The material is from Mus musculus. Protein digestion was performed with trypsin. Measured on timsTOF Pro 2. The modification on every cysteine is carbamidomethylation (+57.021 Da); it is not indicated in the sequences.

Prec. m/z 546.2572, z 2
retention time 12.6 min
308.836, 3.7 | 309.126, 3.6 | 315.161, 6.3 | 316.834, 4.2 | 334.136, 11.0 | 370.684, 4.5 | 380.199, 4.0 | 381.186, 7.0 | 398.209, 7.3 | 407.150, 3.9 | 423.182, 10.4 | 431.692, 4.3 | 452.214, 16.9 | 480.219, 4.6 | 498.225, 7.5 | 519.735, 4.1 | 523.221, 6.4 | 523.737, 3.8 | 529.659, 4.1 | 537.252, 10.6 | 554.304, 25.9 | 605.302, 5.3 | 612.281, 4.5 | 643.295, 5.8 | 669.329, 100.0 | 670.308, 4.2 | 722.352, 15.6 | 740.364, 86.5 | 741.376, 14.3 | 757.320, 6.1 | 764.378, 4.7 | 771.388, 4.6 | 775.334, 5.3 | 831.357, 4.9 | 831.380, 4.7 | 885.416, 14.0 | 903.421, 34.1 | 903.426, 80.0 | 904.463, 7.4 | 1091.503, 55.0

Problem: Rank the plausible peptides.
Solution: STYADGVHNK 0.99

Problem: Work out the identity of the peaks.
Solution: 669.329: y6, 740.364: y7, 903.426: y8, 1091.503: prec, 554.304: y5, 452.214: y8^2, 722.352: y7-H2O, 885.416: y8-H2O, 334.136: b3-H2O, 537.252: prec-H2O^2, 423.182: b4, 398.209: y3, 381.186: y3-NH3, 831.357: b8, 370.684: y7^2, 380.199: y3-H2O, 407.150: int YADG

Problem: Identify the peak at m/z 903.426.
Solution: Peak m/z 903.426 -> y8: the last 8 residues (YADGVHNK), charge 1+.

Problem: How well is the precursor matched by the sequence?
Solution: The expected m/z is 546.2594, making the error -4.1 ppm.

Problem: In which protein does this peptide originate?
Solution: Apolipoprotein A-IV (Apoa4, P06728), residues 70 to 79.